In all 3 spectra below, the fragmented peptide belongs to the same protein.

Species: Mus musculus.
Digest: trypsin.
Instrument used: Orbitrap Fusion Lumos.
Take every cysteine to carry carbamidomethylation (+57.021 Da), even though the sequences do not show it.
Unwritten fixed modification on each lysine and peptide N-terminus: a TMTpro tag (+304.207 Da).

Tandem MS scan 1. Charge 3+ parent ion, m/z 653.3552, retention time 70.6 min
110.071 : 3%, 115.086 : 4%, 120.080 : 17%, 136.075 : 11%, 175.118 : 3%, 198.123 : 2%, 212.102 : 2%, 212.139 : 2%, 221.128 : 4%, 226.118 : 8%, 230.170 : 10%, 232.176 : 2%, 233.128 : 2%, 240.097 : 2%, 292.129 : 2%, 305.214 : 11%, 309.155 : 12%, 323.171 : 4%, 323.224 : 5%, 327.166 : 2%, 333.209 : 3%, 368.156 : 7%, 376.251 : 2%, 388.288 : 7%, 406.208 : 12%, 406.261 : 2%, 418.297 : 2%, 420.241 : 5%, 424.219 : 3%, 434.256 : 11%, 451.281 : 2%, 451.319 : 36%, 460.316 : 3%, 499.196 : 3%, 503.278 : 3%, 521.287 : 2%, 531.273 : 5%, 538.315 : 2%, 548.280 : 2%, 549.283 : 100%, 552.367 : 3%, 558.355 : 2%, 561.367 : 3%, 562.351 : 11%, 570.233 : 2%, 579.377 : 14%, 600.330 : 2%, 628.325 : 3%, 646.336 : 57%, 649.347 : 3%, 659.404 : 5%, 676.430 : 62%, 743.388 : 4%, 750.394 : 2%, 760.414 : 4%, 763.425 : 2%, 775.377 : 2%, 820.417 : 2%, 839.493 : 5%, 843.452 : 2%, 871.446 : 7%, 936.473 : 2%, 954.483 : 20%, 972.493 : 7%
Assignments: 451.32 -> y1 +K | 579.38 -> y2 +Q | 676.43 -> y3 +P | 839.49 -> y4 +Y | 434.26 -> b1 +E | 549.28 -> b2 +D | 646.34 -> b3 +P | 743.39 -> b4 +P | 871.45 -> b5 +Q | 972.49 -> b6 +T | 561.37 -> y2-H2O | 562.35 -> y2-NH3 | 659.40 -> y3-NH3 | 531.27 -> b2-H2O | 628.33 -> b3-H2O | 954.48 -> b6-H2O | 406.26 -> a1 | 521.29 -> a2 | 843.45 -> a5 | 198.12 -> int. PQ-CO | 226.12 -> int. PQ | 309.16 -> int. PQT-H2O | 323.17 -> int. PPQ | 327.17 -> int. PQT | 424.22 -> int. PPQT | 120.08 -> Imm-F | 136.08 -> Imm-Y | 305.21 -> intact tag
First choice: EDPPQTFYPQK (confident)

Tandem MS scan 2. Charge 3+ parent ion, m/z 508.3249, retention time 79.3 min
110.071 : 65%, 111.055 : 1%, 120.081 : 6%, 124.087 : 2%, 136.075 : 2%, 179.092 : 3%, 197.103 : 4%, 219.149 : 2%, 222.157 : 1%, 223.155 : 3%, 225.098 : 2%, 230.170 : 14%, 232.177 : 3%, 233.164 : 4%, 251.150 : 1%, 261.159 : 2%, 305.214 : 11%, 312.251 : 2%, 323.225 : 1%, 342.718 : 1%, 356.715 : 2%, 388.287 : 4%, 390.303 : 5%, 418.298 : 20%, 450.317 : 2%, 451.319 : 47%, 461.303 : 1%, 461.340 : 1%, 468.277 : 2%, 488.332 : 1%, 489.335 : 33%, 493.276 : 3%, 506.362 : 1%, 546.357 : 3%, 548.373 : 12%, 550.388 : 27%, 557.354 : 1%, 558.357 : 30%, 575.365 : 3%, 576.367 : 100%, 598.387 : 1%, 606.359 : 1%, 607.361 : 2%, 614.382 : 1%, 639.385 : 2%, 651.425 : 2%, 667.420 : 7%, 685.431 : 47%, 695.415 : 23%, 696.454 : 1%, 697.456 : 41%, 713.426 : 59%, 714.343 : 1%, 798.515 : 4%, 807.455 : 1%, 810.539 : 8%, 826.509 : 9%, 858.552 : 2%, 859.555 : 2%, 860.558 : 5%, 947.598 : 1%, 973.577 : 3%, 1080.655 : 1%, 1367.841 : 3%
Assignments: 451.32 -> y1 +K | 550.39 -> y2 +V | 697.46 -> y3 +F | 810.54 -> y4 +I | 947.60 -> y5 +H | 418.30 -> b1 +L | 489.34 -> b2 +A | 576.37 -> b3 +S | 713.43 -> b4 +H | 826.51 -> b5 +I | 973.58 -> b6 +F | 558.36 -> b3-H2O | 695.42 -> b4-H2O | 390.30 -> a1 | 461.34 -> a2 | 548.37 -> a3 | 685.43 -> a4 | 798.52 -> a5 | 197.10 -> int. SH-CO | 223.16 -> int. HI-CO | 225.10 -> int. SH | 233.16 -> int. IF-CO | 251.15 -> int. HI | 261.16 -> int. IF | 110.07 -> Imm-H | 120.08 -> Imm-F | 305.21 -> intact tag
First choice: LASHIFVK (confident)

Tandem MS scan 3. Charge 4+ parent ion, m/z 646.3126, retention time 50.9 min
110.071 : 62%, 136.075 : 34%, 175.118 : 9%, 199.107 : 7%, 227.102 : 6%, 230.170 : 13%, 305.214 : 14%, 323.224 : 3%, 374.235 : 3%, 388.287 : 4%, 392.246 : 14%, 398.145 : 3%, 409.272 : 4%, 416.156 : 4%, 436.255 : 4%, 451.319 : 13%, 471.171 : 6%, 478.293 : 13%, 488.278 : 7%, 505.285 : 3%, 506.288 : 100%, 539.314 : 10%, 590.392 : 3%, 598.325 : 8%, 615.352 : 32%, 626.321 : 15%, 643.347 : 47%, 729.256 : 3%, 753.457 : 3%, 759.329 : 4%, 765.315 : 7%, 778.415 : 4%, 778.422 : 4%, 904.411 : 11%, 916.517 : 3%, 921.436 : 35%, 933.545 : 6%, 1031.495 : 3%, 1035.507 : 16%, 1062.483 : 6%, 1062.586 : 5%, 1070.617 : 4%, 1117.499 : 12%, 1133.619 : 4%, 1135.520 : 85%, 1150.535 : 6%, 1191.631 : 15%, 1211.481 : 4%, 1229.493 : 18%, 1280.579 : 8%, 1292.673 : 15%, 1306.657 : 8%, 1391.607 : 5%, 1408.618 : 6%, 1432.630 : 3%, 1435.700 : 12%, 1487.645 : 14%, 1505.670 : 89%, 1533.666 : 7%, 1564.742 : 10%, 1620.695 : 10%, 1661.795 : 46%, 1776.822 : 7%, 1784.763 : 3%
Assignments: 451.32 -> y1 +K | 933.55 -> y4 +YYR | 1062.59 -> y5 +E | 1191.63 -> y6 +E | 1306.66 -> y7 +D | 1435.70 -> y8 +E | 1564.74 -> y9 +E | 1661.80 -> y10 +P | 1776.82 -> y11 +D | 392.25 -> b1 +S | 506.29 -> b2 +N | 643.35 -> b3 +H | 921.44 -> b5 +YD | 1391.61 -> b9 | 590.39 -> y2-NH3 | 753.46 -> y3-NH3 | 916.52 -> y4-NH3 | 488.28 -> b2-H2O | 626.32 -> b3-NH3 | 904.41 -> b5-NH3 | 478.29 -> a2 | 615.35 -> a3 | 199.11 -> int. PE-CO | 227.10 -> int. PE | 416.16 -> int. HYD | 471.17 -> int. DPEE | 729.26 -> int. PEEDEE | 110.07 -> Imm-H | 136.08 -> Imm-Y | 305.21 -> intact tag
First choice: SNHYDPEEDEEYYRK (confident)

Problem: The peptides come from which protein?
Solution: Tight junction protein 1 (Tjp1, P39447).